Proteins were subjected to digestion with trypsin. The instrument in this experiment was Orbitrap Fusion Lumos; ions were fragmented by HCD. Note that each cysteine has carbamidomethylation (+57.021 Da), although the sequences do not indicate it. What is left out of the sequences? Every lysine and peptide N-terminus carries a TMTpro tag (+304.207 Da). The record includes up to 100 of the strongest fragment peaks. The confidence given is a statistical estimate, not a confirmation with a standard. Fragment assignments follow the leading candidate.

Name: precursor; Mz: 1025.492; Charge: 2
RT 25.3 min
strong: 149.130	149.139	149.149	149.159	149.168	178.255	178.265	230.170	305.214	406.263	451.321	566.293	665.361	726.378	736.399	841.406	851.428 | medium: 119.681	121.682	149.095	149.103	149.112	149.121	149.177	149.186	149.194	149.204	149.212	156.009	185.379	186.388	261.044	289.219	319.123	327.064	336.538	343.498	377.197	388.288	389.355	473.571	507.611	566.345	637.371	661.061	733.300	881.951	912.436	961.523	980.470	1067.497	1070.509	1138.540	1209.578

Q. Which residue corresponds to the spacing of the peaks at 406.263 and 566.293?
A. The step is 160.030; cysteine (C) with carbamidomethylation has residue mass 160.031 and matches it.

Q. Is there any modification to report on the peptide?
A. Yes, it has deamidation on N10.

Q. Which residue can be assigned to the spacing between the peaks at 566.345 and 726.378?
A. The peaks are 160.033 apart, matching cysteine (C) with carbamidomethylation with residue mass 160.031.

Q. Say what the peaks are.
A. 451.321 (y1+ +K), 566.345 (y2+ +D), 726.378 (y3+ +C), 841.406 (y4+ +N[Deamidated]), 912.436 (y5+ +A), 1070.509 (y7+ +SA), 406.263 (b1+ +T), 566.293 (b2+ +C), 665.361 (b3+ +V), 736.399 (b4+ +A), 851.428 (b5+ +D), 980.470 (b6+ +E), 1067.497 (b7+ +S), 1138.540 (b8+ +A), 1209.578 (b9+ +A), 637.371 (a3+), 305.214 (whole tag)

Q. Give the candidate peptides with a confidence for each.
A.
- TCVADESAAN[Deamidated]CDK | secure, 99%

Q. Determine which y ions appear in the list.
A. y1, y2, y3, y4, y5 and y7.

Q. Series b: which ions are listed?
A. b1, b2, b3, b4, b5, b6, b7, b8 and b9.